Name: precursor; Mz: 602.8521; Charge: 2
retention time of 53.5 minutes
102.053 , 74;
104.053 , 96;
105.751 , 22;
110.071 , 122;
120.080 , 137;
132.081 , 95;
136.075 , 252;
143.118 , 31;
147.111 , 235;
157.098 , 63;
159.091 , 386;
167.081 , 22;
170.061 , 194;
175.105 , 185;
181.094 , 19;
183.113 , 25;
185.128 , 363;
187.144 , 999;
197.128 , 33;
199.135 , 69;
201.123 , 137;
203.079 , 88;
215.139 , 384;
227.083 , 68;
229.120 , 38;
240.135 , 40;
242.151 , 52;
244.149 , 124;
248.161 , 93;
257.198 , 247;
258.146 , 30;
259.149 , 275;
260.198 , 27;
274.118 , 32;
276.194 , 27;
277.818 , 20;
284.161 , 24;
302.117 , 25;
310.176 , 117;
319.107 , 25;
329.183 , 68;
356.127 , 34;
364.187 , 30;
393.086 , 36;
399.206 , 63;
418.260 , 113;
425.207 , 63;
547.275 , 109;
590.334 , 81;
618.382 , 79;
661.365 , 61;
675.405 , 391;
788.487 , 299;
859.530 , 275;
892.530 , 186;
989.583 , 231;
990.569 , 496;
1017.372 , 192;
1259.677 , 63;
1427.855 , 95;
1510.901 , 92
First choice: TIMALGSIAVTK - 0.99
Molecular formula: C53H97N13O16S | Monoisotopic mass: 1203.6897 Da | Mass error: -0.0 ppm | Bonds covered: 8 of 11 | Order not shown by the fragments: T1-I2, S7-I8, A9-V10
Matched peaks:
104.05,Imm-M
147.11,y1
183.11,int(SI-H2O)
185.13,int(AL)
187.14,a2
197.13,b2-H2O
201.12,int(SI)
215.14,b2
240.14,int(LGS-H2O)
242.15,int(ALG)
248.16,y2
258.15,int(LGS)
329.18,int(ALGS)
399.21,b4-H2O
418.26,y4
618.38,y6
675.41,y7
788.49,y8
859.53,y9
990.57,y10

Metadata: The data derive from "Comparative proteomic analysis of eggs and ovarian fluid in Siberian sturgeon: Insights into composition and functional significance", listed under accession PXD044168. Biological source: Acipenser baerii. The protease here was trypsin. MS/MS acquired on Orbitrap Exploris 480.